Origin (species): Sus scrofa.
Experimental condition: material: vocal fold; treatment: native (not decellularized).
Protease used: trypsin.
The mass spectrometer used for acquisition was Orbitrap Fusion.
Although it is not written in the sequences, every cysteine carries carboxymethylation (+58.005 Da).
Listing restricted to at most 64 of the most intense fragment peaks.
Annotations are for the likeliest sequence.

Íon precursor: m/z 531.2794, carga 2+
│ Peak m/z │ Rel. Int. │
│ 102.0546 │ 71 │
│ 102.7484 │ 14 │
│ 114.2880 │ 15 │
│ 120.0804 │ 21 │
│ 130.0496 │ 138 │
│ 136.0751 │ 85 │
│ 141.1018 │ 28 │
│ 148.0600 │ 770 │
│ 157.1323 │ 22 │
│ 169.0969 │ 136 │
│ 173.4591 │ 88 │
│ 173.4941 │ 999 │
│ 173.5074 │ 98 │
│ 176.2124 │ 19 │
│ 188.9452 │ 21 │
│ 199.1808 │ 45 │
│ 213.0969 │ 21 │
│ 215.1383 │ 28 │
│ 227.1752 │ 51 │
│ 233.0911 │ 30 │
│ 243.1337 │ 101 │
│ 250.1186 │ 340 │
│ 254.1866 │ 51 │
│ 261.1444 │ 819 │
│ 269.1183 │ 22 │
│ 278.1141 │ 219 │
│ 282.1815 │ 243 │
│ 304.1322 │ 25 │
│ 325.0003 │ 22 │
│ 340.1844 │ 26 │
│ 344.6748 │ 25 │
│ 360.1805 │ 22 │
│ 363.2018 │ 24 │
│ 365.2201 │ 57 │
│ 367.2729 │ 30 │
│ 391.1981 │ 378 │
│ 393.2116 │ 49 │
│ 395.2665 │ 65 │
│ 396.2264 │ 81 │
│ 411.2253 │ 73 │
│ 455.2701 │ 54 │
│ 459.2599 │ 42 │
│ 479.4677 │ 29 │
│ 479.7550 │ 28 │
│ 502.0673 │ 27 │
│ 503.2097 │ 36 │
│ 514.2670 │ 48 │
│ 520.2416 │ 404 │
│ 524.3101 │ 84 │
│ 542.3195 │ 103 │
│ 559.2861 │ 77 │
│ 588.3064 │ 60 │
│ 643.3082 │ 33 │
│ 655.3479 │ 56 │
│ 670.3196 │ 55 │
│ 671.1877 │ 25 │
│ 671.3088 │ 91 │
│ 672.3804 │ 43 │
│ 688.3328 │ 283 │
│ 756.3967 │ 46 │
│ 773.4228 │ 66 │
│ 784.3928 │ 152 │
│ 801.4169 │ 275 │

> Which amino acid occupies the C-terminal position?
E, that is, glutamate.

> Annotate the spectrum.
148.0600  y1 +E
261.1444  y2 +L
542.3195  y5 +PAI
278.1141  b2 +NY
391.1981  b3 +L
520.2416  b4 +E
688.3328  b6 +PA
801.4169  b7 +I
130.0496  y1-H2O
243.1337  y2-H2O
524.3101  y5-H2O
503.2097  b4-NH3
670.3196  b6-H2O
671.3088  b6-NH3
784.3928  b7-NH3
250.1186  a2
363.2018  a3
773.4228  a7
141.1018  int. PA-CO
169.0969  int. PA
199.1808  int. IL-CO
227.1752  int. IL
282.1815  int. PAI
340.1844  int. LEP
395.2665  int. PAIL
411.2253  int. LEPA
102.0546  E immonium
136.0751  Y immonium

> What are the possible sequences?
NYLEPAILE
Probability correct: 99%
Other contenders: -

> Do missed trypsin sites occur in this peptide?
None present.

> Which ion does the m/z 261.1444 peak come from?
m/z 261.1444: y2, the last 2 residues (LE), charge 1+.

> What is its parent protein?
Isoform 2 of Sarcoplasmic/endoplasmic reticulum calcium ATPase 2 (ATP2A2, P11607-2), residues 989 to 997.

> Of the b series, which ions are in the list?
b2, b3, b4, b6 and b7.